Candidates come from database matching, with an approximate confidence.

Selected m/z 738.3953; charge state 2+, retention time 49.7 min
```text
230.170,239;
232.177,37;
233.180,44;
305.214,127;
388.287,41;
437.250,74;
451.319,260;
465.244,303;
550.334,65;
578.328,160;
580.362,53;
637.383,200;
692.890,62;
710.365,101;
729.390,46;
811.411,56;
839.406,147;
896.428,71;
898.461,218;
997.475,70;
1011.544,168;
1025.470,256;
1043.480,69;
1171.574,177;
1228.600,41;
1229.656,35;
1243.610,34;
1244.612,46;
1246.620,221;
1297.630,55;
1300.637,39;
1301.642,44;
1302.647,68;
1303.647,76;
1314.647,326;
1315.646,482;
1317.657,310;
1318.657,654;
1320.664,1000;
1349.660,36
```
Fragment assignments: y1+ +K(+304.21) at 451.32, y2+ +E at 580.36, y3+ +G at 637.38, y5+ +C(+57.02)T at 898.46, y6+ +L at 1011.54, b1+ +(+304.21)-C(+57.02) at 465.24, b2+ +L at 578.33, b4+ +C(+57.02)T at 839.41, b5+ +G at 896.43, b6+ +E at 1025.47, a1+ at 437.25, a2+ at 550.33, a3+ at 710.37, a4+ at 811.41, a6+ at 997.48, precursor-H2O++ at 729.39, cleaved tag at 305.21
Rank 1: (+304.21)-C(+57.02)LC(+57.02)TGEK(+304.21) (99%)
Modifications: a TMTpro tag on the N-terminus, carbamidomethylation on C1, carbamidomethylation on C3 and a TMTpro tag on K7 | Precursor mass error: -0.6 ppm | Backbone bonds with an ion: 5 of 6 | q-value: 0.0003 | Protein match: Peptidyl-prolyl cis-trans isomerase G (PPIG, Q13427) | Residues: 42-48

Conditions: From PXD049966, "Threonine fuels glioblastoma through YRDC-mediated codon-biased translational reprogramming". Taxon: Homo sapiens. The sample: strain: GSC456; material: glioblastoma stem cells; health: glioblastoma; fraction: 04. The sample was digested using trypsin. MS/MS on Orbitrap Fusion Lumos, fragmentation by HCD.